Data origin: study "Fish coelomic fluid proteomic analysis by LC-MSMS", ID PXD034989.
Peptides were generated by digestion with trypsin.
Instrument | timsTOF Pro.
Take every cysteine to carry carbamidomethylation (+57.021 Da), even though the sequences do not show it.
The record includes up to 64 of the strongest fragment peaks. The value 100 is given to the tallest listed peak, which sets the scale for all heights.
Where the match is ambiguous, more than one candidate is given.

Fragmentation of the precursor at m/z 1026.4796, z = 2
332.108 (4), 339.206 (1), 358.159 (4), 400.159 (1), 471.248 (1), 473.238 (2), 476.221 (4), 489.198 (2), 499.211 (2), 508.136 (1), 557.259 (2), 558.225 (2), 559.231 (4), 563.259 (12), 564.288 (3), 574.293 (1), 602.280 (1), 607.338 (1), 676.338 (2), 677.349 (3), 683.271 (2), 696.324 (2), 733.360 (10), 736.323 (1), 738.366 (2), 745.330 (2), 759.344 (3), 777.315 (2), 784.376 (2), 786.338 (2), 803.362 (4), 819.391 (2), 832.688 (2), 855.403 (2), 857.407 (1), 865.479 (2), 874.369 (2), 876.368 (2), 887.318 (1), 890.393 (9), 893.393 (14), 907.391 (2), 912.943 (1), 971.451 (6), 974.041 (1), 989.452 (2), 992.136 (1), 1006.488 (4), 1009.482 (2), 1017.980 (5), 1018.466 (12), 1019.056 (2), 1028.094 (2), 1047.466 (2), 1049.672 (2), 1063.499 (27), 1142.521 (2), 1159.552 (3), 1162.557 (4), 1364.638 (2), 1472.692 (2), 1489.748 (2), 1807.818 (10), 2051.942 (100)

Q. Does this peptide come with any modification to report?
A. No, there is none to report.

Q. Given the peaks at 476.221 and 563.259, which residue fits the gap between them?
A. The peaks are 87.038 apart, matching serine (S) with residue mass 87.032.

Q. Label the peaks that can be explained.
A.
mz,ion
476.221,y3+ +WDR
563.259,y4+ +S
676.338,y5+ +L
733.360,y6+ +G
893.393,y7+ +C
1006.488,y8+ +L
1063.499,y9+ +G
1162.557,y10+ +V
1807.818,y16+
473.238,b4+
602.280,b5+ +E
803.362,b7+ +SN
890.393,b8+ +S
989.452,b9+ +V
1159.552,b11+ +GL
876.368,y7-NH3+
786.338,b7-NH3+
971.451,b9-H2O+
1142.521,b11-NH3+
1472.692,b14-NH3+
1017.980,p-NH3++
2051.942,p+
332.108,internal DES
358.159,internal IDE

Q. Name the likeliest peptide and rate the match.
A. MIIDESNSVGLCGLSWDR
P(correct): 99%
Other contenders: none

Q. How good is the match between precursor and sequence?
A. The expected m/z is 1026.4799, making the error -0.3 ppm.

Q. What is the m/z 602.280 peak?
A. You are looking at b5+ at m/z 602.280, which corresponds to the first 5 residues (MIIDE), charge 1+.